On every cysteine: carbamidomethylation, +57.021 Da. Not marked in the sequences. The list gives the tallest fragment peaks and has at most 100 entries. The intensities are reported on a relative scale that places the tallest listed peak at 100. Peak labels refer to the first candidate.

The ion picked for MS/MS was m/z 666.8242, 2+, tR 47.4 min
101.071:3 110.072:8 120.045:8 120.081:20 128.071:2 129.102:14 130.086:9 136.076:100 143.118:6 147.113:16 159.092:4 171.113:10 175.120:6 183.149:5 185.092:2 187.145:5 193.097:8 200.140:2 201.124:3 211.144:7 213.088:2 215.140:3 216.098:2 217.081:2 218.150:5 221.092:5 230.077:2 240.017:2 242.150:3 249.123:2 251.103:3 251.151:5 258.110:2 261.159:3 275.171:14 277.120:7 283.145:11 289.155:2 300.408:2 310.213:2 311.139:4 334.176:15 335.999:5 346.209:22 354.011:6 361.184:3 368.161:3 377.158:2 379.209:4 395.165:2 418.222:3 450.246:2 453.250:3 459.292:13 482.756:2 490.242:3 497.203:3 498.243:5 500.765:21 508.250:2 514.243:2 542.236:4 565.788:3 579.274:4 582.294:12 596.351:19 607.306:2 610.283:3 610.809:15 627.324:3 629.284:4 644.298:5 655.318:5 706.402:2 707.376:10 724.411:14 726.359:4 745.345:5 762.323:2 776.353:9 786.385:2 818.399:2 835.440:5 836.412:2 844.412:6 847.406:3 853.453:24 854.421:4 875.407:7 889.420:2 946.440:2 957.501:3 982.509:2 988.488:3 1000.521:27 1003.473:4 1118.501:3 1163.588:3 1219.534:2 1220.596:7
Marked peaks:
| m/z | ion |
|---|---|
| 120.081 | imm F |
| 776.353 | y6 |
| 110.072 | imm H |
| 175.120 | y1 |
| 498.243 | y4 |
| 187.145 | a2 |
| 1003.473 | y8 |
| 629.284 | y5 |
| 1118.501 | y9 |
| 610.283 | y10++ |
| 215.140 | b2 |
| 361.184 | y3 |
Possible identities:
* ITDNLFMHGER, good
Formula: C57H89N17O18S
Calculated mass: 1331.6292 Da
Precursor mass error: +3.5 ppm
Intensity explained: 11%
Backbone bonds with an ion: 8 of 10
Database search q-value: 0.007
Precursor neutral mass: 1331.634 Da
Residues whose order the peaks leave open: N4-L5, G9-E10

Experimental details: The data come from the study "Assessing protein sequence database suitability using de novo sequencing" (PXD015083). Conditions of this sample: organism: Leucoraja erinacea (little skate); material: ampullae of Lorenzini hydrogel; extract: tryptic digest, MCX solid phase extraction. Digestion: trypsin. Fragmented by HCD.